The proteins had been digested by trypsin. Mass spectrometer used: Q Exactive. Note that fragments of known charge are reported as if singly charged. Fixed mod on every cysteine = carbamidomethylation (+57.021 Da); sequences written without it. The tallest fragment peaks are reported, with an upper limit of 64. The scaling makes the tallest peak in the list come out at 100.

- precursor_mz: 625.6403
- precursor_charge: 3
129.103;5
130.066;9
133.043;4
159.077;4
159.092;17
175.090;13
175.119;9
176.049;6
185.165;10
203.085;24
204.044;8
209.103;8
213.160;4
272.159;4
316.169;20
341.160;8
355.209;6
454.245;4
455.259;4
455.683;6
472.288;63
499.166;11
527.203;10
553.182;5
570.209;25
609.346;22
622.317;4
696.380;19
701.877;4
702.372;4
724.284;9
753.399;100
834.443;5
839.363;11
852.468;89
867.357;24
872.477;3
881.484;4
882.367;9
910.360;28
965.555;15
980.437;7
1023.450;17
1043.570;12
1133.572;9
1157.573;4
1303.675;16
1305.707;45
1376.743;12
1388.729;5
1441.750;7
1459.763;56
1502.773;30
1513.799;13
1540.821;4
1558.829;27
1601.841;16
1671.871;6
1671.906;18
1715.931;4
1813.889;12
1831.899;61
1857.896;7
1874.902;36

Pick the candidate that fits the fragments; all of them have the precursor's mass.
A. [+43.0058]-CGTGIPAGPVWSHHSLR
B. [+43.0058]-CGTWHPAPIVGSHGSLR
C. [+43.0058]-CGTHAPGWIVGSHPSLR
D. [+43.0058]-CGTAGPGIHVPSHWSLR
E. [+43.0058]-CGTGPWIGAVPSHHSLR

[+43.0058]-CGTHAPGWIVGSHPSLR, labeled C. Matched b and y ions stand at 4 for A, 4 for B, 17 for C, 4 for D and 4 for E.

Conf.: high, 90%
Assignments:
133.043	imm C(cam)
159.077	int(GT)
159.092	imm W
175.119	y1+
176.049	a1+
185.165	int(IV-CO)
204.044	b1+
209.103	int(HA)
213.160	int(IV)
341.160	int(PGW)
454.245	int(PGWI)
455.259	y4-NH3+
455.683	b8++
472.288	y4+
570.209	b5+
609.346	y5+
696.380	y6+
724.284	b7+
753.399	y7+
852.468	y8+
882.367	a8+
910.360	b8+
965.555	y9+
1023.450	b9+
1305.707	y12+
1376.743	y13+
1513.799	y14+
1671.871	y16+
1874.902	parent+